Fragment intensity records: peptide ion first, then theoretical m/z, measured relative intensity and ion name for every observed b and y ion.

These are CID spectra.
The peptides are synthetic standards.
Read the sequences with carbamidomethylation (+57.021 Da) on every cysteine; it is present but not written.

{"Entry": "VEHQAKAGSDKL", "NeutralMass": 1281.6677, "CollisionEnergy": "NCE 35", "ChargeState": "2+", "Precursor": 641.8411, "ms2": [[229.118, 30, "b2"], [260.197, 70, "y2"], [295.661, 30, "y6(2+)"], [347.188, 20, "b6(2+)"], [366.177, 160, "b3"], [382.706, 20, "b7(2+)"], [459.256, 30, "y9(2+)"], [462.256, 240, "y4"], [494.236, 110, "b4"], [519.277, 190, "y5"], [527.786, 1000, "y10(2+)"], [565.273, 150, "b5"], [576.294, 680, "b11(2+)"], [590.314, 30, "y6"], [592.307, 80, "y11(2+)"], [718.409, 40, "y7"], [789.446, 130, "y8"], [821.426, 30, "b8"], [908.458, 10, "b9"], [917.505, 30, "y9"], [1023.485, 80, "b10"], [1054.564, 10, "y10"]]}

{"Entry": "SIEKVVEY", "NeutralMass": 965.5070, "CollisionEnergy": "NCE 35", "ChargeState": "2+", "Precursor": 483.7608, "ms2": [[182.081, 470, "y1"], [201.123, 170, "b2"], [311.124, 100, "y2"], [330.166, 30, "b3"], [383.703, 20, "y6(2+)"], [393.224, 160, "b7(2+)"], [410.192, 50, "y3"], [440.245, 20, "y7(2+)"], [458.261, 20, "b4"], [509.261, 10, "y4"], [557.329, 60, "b5"], [637.356, 60, "y5"], [656.398, 290, "b6"], [766.398, 630, "y6"], [785.440, 1000, "b7"]]}

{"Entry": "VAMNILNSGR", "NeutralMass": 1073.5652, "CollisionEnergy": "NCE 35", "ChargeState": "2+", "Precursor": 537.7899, "ms2": [[171.113, 40, "b2"], [175.119, 20, "y1"], [232.140, 40, "y2"], [302.153, 30, "b3"], [319.172, 130, "y3"], [416.196, 90, "b4"], [433.215, 410, "y4"], [452.737, 530, "y8(2+)"], [488.256, 50, "y9(2+)"], [529.280, 850, "b5"], [546.299, 1000, "y5"], [642.364, 150, "b6"], [659.383, 200, "y6"], [756.407, 60, "b7"], [773.426, 300, "y7"], [843.439, 20, "b8"], [904.467, 230, "y8"], [975.504, 30, "y9"]]}

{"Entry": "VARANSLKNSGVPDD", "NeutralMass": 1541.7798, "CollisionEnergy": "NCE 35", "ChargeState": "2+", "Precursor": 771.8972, "ms2": [[249.072, 20, "y2"], [327.214, 20, "b3"], [346.124, 460, "y3"], [420.756, 20, "b8(2+)"], [445.193, 10, "y4"], [512.294, 40, "b5"], [521.294, 30, "b10(2+)"], [589.246, 20, "y6"], [599.326, 190, "b6"], [647.865, 50, "b13(2+)"], [686.844, 30, "y13(2+)"], [703.289, 20, "y7"], [705.378, 430, "b14(2+)"], [712.410, 170, "b7"], [722.363, 20, "y14(2+)"], [831.384, 40, "y8"], [840.505, 150, "b8"], [954.548, 50, "b9"], [1031.500, 20, "y10"], [1041.580, 30, "b10"], [1098.601, 30, "b11"], [1197.670, 1000, "b12"]]}

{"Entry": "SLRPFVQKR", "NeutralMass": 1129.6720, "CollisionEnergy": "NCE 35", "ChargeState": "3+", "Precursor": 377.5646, "ms2": [[175.119, 210, "y1"], [179.116, 10, "b3(2+)"], [201.123, 70, "b2"], [216.140, 30, "y3(2+)"], [265.674, 110, "y4(2+)"], [301.176, 60, "b5(2+)"], [303.214, 360, "y2"], [339.208, 30, "y5(2+)"], [350.711, 150, "b6(2+)"], [357.224, 130, "b3"], [387.735, 110, "y6(2+)"], [414.740, 210, "b7(2+)"], [431.272, 940, "y3"], [454.277, 10, "b4"], [465.785, 1000, "y7(2+)"], [478.787, 10, "b8(2+)"], [522.327, 190, "y8(2+)"], [530.341, 150, "y4"], [601.346, 610, "b5"], [677.409, 20, "y5"], [700.414, 150, "b6"], [774.462, 10, "y6"], [828.473, 30, "b7"]]}